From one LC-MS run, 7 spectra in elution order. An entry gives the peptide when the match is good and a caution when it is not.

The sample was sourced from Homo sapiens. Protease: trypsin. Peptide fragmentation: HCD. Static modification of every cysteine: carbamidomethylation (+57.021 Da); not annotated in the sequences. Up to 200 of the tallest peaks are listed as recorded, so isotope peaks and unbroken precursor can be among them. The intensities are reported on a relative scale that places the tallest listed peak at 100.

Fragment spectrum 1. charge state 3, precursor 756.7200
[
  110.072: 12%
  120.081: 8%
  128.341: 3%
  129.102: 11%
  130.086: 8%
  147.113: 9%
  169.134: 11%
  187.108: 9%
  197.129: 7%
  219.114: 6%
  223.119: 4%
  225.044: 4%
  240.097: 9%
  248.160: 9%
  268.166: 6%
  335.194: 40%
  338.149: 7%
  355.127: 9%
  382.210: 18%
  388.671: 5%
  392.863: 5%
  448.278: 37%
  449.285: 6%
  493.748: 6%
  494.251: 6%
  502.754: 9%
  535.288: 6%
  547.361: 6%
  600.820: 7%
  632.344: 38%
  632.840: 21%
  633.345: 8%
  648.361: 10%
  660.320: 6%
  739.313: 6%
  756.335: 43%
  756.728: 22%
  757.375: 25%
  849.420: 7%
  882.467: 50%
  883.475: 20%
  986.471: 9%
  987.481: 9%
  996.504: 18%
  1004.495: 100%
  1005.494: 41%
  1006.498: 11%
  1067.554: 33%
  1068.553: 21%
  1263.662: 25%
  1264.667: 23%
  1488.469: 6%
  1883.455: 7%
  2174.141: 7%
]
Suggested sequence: EQDQRPLHPVANPHAEISTK with an M+1 precursor
Chance of being right: 90%
Calculated mass: 2266.1454 Da; Bond coverage: 9 of 19; Protein: Cell growth-regulating nucleolar protein (LYAR, Q9NX58); Protein positions: 149-168
Annotated peaks:
* 110.072 = immonium H
* 129.102 = y1-H2O
* 130.086 = y1-NH3
* 147.113 = y1
* 169.134 = internal PV-CO
* 197.129 = internal PV
* 240.097 = b2-H2O
* 248.160 = y2
* 268.166 = internal PVA
* 335.194 = y3
* 338.149 = internal HAE
* 355.127 = b3-H2O
* 382.210 = internal PVAN
* 448.278 = y4
* 449.285 = y4 iso1
* 493.748 = b8-H2O^2
* 494.251 = b8-H2O^2 iso1
* 502.754 = b8^2
* 600.820 = b10^2
* 632.344 = y12^2
* 632.840 = y12^2 iso1
* 633.345 = y12^2 iso2
* 648.361 = y6
* 849.420 = b7-H2O
* 882.467 = y8
* 883.475 = y8 iso1
* 986.471 = b8-H2O
* 987.481 = b8-NH3
* 996.504 = y9
* 1004.495 = b8
* 1005.494 = b8 iso1
* 1006.498 = b8 iso2
* 1067.554 = y10
* 1068.553 = y10 iso1
* 1263.662 = y12
* 1264.667 = y12 iso1

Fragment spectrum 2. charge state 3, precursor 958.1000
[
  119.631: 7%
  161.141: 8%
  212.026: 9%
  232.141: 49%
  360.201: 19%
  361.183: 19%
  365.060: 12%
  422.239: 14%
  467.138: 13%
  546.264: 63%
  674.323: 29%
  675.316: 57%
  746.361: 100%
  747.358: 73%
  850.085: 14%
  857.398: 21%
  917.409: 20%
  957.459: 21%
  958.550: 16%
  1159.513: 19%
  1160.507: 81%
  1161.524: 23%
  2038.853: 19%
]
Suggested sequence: RPQYSNPPVQGEVMEGADN(+0.98)QGAGEQGR
Chance of being right: 50%
Runners-up: RPQYSNPPVQGEVMEGADNQ(+0.98)GAGEQGR 35%
The fragments leave the site open.
Protein: Y-box-binding protein 1 (YBX1, P67809); Protein positions: 205-231
Annotated peaks under the best match:
* 232.141 = y2
* 360.201 = y3
* 422.239 = internal PPVQ
* 546.264 = y5
* 674.323 = y7
* 746.361 = b6
* 747.358 = b6 iso1
* 917.409 = y9
* 1160.507 = y12

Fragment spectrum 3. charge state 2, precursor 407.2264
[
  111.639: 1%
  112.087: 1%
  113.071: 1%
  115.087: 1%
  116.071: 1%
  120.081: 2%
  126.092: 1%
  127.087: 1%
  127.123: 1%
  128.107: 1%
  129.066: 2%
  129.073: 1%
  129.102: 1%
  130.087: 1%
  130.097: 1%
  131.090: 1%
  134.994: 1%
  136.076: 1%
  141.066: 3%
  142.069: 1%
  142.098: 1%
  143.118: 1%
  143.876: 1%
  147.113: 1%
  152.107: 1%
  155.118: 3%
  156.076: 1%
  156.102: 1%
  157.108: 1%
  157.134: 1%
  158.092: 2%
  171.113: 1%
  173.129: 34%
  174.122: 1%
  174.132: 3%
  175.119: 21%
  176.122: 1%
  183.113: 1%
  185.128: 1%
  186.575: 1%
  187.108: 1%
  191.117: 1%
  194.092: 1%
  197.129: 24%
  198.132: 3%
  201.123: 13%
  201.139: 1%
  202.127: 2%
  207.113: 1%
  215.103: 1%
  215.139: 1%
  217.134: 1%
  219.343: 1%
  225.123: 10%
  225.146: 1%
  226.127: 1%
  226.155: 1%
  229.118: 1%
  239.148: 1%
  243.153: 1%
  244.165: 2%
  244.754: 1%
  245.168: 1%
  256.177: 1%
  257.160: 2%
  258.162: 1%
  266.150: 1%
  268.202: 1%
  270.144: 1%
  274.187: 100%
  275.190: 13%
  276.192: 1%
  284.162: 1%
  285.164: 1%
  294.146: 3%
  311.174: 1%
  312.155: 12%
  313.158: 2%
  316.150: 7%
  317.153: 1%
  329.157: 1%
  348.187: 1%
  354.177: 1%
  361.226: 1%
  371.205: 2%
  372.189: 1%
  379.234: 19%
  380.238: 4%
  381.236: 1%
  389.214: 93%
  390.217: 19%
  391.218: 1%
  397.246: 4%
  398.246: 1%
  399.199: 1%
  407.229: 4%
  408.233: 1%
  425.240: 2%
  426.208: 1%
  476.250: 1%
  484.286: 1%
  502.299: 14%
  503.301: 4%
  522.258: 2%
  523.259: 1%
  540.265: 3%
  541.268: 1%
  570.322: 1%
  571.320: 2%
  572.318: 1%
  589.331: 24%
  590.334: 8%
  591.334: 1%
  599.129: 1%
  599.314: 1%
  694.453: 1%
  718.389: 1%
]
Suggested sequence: (-17.03)-QLSLDVR
Chance of being right: 99%
Calculated mass: 812.4392 Da; Bond coverage: 5 of 6; Protein: Suppressor of SWI4 1 homolog (PPAN, Q9NQ55); Protein positions: 45-51
Annotated peaks:
* 112.087 = immonium R-NH3
* 157.108 = y1-H2O
* 158.092 = y1-NH3
* 173.129 = internal LS-CO
* 174.132 = internal LS-CO iso1
* 175.119 = y1
* 176.122 = y1 iso1
* 183.113 = internal LS-H2O
* 187.108 = internal DV-CO
* 197.129 = a2
* 198.132 = a2 iso1
* 201.123 = internal LS
* 202.127 = internal LS iso1
* 207.113 = b2-H2O
* 215.103 = internal DV
* 225.123 = b2
* 226.127 = b2 iso1
* 229.118 = internal LD
* 256.177 = y2-H2O
* 257.160 = y2-NH3
* 258.162 = y2-NH3 iso1
* 274.187 = y2
* 275.190 = y2 iso1
* 276.192 = y2 iso2
* 284.162 = a3
* 285.164 = a3 iso1
* 294.146 = b3-H2O
* 312.155 = b3
* 313.158 = b3 iso1
* 316.150 = internal SLD
* 317.153 = internal SLD iso1
* 371.205 = y3-H2O
* 372.189 = y3-NH3
* 389.214 = y3
* 390.217 = y3 iso1
* 391.218 = y3 iso2
* 397.246 = a4
* 398.246 = a4 iso1
* 407.229 = prec^2
* 425.240 = b4
* 484.286 = y4-H2O
* 502.299 = y4
* 503.301 = y4 iso1
* 522.258 = b5-H2O
* 523.259 = b5-H2O iso1
* 540.265 = b5
* 541.268 = b5 iso1
* 571.320 = y5-H2O
* 572.318 = y5-H2O iso1
* 589.331 = y5
* 590.334 = y5 iso1
* 591.334 = y5 iso2

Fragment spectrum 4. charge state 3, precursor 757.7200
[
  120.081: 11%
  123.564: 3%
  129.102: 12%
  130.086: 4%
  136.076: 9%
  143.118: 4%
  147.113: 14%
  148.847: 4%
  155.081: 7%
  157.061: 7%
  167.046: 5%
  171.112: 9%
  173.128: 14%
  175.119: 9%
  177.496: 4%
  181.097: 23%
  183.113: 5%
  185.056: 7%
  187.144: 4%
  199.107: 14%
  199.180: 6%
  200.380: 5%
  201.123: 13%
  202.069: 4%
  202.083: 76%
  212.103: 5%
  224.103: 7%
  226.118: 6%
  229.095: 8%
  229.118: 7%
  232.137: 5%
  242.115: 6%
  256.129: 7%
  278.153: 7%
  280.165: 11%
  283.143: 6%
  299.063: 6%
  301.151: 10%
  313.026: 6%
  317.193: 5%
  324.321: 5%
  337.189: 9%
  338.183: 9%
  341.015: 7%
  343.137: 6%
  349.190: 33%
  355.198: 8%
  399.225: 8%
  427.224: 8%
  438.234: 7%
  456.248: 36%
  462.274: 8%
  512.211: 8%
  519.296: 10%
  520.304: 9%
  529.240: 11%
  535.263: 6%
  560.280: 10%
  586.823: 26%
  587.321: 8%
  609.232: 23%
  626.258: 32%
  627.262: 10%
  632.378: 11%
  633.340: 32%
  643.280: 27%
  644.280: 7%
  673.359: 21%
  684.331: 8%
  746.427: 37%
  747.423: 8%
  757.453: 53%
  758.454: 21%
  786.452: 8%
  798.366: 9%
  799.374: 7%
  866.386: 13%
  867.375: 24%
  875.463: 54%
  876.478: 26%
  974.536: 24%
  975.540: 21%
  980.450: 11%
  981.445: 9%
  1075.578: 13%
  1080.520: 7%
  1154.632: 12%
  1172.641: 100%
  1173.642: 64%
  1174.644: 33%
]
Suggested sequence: SNVNNNPGSITPTVELNGLAMK with an M+1 precursor
Chance of being right: 90%
Calculated mass: 2269.1372 Da; Bond coverage: 15 of 21; Protein: Double-stranded RNA-binding protein Staufen homolog 2 (STAU2, Q9NUL3); Protein positions: 85-106
Annotated peaks:
* 129.102 = y1-H2O
* 130.086 = y1-NH3
* 143.118 = internal GL-CO
* 147.113 = y1
* 155.081 = internal PG
* 171.112 = internal GL
* 173.128 = internal SI-CO
* 181.097 = internal TP-H2O
* 183.113 = internal SI-H2O
* 185.056 = b2-NH3
* 199.107 = internal TP
* 201.123 = internal SI
* 202.083 = b2
* 212.103 = internal NP
* 224.103 = internal PGS-H2O
* 229.095 = internal NN
* 229.118 = internal VE
* 242.115 = internal PGS
* 278.153 = y2
* 283.143 = b3-H2O
* 301.151 = b3
* 343.137 = internal NNN
* 349.190 = y3
* 355.198 = internal PGSI
* 399.225 = internal SITP
* 438.234 = y8^2
* 456.248 = internal VELN
* 462.274 = y4
* 512.211 = b5-NH3
* 519.296 = y5
* 529.240 = b5
* 586.823 = y11^2
* 587.321 = y11^2 iso1
* 626.258 = b6-NH3
* 627.262 = b6-NH3 iso1
* 633.340 = y6
* 643.280 = b6
* 644.280 = b6 iso1
* 746.427 = y7
* 875.463 = y8
* 974.536 = y9
* 975.540 = y9 iso1
* 980.450 = b10-NH3
* 981.445 = b10-NH3 iso1
* 1075.578 = y10
* 1154.632 = y11-H2O
* 1172.641 = y11
* 1173.642 = y11 iso1
* 1174.644 = y11 iso2

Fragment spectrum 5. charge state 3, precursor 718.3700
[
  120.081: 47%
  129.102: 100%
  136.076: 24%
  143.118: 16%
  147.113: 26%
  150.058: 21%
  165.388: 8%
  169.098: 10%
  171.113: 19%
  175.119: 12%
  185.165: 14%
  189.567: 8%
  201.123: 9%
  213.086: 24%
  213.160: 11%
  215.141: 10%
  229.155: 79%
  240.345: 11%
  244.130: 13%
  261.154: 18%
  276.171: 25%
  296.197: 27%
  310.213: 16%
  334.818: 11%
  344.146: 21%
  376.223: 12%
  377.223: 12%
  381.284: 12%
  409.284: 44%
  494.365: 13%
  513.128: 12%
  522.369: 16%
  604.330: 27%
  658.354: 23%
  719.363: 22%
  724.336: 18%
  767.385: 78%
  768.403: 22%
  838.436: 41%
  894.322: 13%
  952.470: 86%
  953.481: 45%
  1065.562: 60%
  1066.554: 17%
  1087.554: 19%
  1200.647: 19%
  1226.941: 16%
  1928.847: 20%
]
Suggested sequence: FKTPEDAQAVINAYTEINK with an M+1 precursor
Chance of being right: 90%
Calculated mass: 2151.0848 Da; Bond coverage: 8 of 18; Protein: La-related protein 7 (LARP7, Q4G0J3); Protein positions: 497-515
Annotated peaks:
* 120.081 = immonium F
* 129.102 = y1-H2O
* 136.076 = immonium Y
* 143.118 = internal AV-CO
* 147.113 = y1
* 171.113 = internal AV
* 185.165 = internal VI-CO
* 213.160 = internal VI
* 244.130 = y2-NH3
* 261.154 = y2
* 276.171 = b2
* 604.330 = y5
* 767.385 = y6
* 838.436 = y7
* 952.470 = y8
* 953.481 = y8 iso1
* 1065.562 = y9
* 1087.554 = b10
* 1200.647 = b11

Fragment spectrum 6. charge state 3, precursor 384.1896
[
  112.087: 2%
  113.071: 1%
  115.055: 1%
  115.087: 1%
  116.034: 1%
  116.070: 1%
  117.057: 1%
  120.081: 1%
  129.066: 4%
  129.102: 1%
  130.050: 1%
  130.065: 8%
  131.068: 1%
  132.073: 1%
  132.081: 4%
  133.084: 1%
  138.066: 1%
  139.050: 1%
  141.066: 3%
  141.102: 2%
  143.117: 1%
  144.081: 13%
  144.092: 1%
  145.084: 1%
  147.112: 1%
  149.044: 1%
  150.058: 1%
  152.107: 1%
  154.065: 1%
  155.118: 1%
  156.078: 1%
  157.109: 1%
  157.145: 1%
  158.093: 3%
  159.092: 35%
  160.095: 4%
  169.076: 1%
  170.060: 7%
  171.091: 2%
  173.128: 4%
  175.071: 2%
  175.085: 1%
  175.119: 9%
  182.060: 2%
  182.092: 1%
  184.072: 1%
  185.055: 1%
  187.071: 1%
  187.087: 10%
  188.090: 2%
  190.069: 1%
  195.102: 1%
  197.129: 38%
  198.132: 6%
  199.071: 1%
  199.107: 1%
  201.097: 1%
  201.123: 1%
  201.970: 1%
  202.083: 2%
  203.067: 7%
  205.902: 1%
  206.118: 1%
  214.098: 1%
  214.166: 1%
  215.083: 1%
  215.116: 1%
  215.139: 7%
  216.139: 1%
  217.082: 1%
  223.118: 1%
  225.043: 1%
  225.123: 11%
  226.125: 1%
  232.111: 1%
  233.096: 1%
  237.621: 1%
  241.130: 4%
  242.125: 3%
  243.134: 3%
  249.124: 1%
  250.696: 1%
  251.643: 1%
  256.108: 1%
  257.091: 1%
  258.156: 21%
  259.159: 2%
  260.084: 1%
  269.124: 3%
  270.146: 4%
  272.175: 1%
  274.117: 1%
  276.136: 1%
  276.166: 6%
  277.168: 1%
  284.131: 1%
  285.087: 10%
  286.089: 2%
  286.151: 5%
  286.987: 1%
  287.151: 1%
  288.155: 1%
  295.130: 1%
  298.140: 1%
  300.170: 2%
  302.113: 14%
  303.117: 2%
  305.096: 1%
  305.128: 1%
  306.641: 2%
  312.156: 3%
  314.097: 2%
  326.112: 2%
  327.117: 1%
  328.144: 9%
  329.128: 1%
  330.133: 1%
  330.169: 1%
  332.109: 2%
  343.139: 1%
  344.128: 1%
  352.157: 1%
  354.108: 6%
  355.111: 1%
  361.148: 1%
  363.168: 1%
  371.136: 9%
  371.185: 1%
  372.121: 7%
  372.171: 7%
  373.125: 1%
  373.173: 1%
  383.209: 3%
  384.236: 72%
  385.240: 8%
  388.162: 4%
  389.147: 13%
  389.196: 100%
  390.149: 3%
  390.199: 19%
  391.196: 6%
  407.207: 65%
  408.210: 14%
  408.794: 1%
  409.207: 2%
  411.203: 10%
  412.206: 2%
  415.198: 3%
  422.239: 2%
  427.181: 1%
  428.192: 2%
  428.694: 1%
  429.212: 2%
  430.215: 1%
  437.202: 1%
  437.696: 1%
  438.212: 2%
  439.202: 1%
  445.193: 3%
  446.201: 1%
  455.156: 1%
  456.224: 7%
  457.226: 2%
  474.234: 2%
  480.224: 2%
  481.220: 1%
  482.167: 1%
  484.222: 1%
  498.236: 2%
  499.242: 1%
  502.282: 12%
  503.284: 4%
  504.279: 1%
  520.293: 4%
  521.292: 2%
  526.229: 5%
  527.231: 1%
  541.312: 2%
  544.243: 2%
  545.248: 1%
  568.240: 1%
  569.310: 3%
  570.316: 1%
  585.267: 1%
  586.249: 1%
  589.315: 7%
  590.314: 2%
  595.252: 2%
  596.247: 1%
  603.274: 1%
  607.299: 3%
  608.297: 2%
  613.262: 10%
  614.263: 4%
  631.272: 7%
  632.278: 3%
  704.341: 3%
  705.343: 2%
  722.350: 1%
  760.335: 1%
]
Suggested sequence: ELWDSIMTR
Chance of being right: 99%
Calculated mass: 1149.5488 Da; Bond coverage: 7 of 8; Protein: Spliceosome associated factor 3, U4/U6 recycling protein (SART3, Q15020); Protein positions: 494-502
Annotated peaks:
* 112.087 = immonium R-NH3
* 157.109 = y1-H2O
* 158.093 = y1-NH3
* 159.092 = immonium W
* 160.095 = immonium W iso1
* 173.128 = internal SI-CO
* 175.071 = internal DS-CO
* 175.119 = y1
* 185.055 = internal DS-H2O
* 195.102 = y3-H2O^2
* 201.123 = internal SI
* 203.067 = internal DS
* 215.083 = internal MT-H2O
* 215.139 = a2
* 225.123 = b2-H2O
* 226.125 = b2-H2O iso1
* 233.096 = internal MT
* 243.134 = b2
* 251.643 = y4-H2O^2
* 258.156 = y2-H2O
* 259.159 = y2-H2O iso1
* 272.175 = internal LW-CO
* 274.117 = internal WD-CO
* 276.166 = y2
* 277.168 = y2 iso1
* 300.170 = internal LW
* 302.113 = internal WD
* 303.117 = internal WD iso1
* 371.136 = internal WDS-H2O
* 389.147 = internal WDS
* 389.196 = y3-H2O
* 390.149 = internal WDS iso1
* 390.199 = y3-H2O iso1
* 407.207 = y3
* 408.210 = y3 iso1
* 411.203 = b3-H2O
* 412.206 = b3-H2O iso1
* 415.198 = internal LWD
* 429.212 = b3
* 430.215 = b3 iso1
* 502.282 = y4-H2O
* 503.284 = y4-H2O iso1
* 520.293 = y4
* 521.292 = y4 iso1
* 526.229 = b4-H2O
* 527.231 = b4-H2O iso1
* 544.243 = b4
* 545.248 = b4 iso1
* 589.315 = y5-H2O
* 590.314 = y5-H2O iso1
* 603.274 = a5
* 613.262 = b5-H2O
* 614.263 = b5-H2O iso1
* 631.272 = b5
* 632.278 = b5 iso1
* 704.341 = y6-H2O
* 705.343 = y6-H2O iso1
* 722.350 = y6

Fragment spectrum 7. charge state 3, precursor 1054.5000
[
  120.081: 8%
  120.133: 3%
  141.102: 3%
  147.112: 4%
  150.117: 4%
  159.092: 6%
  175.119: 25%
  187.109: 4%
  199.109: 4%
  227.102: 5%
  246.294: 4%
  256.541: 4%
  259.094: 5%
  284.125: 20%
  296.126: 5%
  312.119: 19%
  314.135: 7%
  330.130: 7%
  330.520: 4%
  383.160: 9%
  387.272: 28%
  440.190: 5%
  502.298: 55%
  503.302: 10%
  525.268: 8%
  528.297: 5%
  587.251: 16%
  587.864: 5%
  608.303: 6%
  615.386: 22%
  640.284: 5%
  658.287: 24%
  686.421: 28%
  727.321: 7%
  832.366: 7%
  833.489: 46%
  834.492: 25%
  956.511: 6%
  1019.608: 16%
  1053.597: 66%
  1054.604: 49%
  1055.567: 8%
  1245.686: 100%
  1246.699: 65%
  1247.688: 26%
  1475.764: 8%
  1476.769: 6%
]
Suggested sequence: EEAAWASSSAGN(+0.98)PADGLATEPESVFALDVLR
Chance of being right: 85%
Calculated mass: 3160.4837 Da; Bond coverage: 12 of 30; Protein: Surfeit locus protein 6 (SURF6, O75683); Protein positions: 88-118
Annotated peaks:
* 120.081 = immonium F
* 159.092 = immonium W
* 175.119 = y1
* 187.109 = internal SV
* 199.109 = internal EP-CO
* 227.102 = internal EP
* 259.094 = b2
* 284.125 = internal N(+0.98)PA
* 296.126 = internal PES-H2O
* 312.119 = b3-H2O
* 314.135 = internal PES
* 330.130 = b3
* 383.160 = b4-H2O
* 387.272 = y3
* 502.298 = y4
* 503.302 = y4 iso1
* 525.268 = internal PADGLA
* 587.251 = b5
* 615.386 = y5
* 640.284 = b6-H2O
* 658.287 = b6
* 686.421 = y6
* 833.489 = y7
* 834.492 = y7 iso1
* 1245.686 = y11
* 1246.699 = y11 iso1
* 1475.764 = y13
* 1476.769 = y13 iso1